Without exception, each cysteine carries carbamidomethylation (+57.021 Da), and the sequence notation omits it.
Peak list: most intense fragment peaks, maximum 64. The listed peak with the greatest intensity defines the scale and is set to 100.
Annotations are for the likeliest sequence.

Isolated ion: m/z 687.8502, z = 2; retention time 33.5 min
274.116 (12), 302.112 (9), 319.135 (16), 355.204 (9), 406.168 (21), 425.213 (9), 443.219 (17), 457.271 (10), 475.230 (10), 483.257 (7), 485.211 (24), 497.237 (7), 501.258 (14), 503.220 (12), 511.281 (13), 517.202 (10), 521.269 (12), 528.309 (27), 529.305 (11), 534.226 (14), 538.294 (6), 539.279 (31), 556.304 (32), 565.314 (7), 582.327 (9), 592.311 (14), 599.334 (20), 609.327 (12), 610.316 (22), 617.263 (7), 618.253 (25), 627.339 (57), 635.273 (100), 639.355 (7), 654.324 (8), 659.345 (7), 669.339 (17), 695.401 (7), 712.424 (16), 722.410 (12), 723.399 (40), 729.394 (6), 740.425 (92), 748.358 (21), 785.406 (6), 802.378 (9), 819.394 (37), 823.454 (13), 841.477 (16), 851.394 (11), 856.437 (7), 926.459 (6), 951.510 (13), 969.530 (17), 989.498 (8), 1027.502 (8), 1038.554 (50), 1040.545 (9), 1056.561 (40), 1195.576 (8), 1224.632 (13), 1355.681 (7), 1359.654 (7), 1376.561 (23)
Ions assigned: y_2 319.135, y_3 406.168, y_4 534.226, y_5 635.273, y_6 748.358, y_7 819.394, y_9 989.498, b_5 443.219, b_6 556.304, b_7 627.339, b_8 740.425, b_9 841.477, b_10 969.530, b_11 1056.561, y_2-NH3 302.112, y_4-NH3 517.202, y_5-H2O 617.263, y_5-NH3 618.253, b_5-H2O 425.213, b_6-H2O 538.294, b_6-NH3 539.279, b_7-H2O 609.327, b_7-NH3 610.316, b_8-H2O 722.410, b_8-NH3 723.399, b_9-H2O 823.454, b_10-H2O 951.510, b_11-H2O 1038.554, b_12-H2O 1224.632, a_6 528.309, int SW 274.116, int TQSW 503.220
Shortlist:
* ALSNGIAITQSWN (secure, 99%)
Share of listed intensity explained: 71%
Bond coverage: 8 of 12
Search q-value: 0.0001
Species: Periconia digitata
Measured neutral mass: 1373.686 Da
Order not fixed by the main ion series: A1-N4, W12-N13

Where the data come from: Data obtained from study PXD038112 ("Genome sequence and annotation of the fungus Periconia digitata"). Organism of origin: Periconia digitata. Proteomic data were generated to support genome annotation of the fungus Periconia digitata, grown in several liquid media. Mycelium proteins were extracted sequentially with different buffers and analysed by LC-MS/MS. Proteins were proteolysed with trypsin. Mass spectrometer: timsTOF Pro.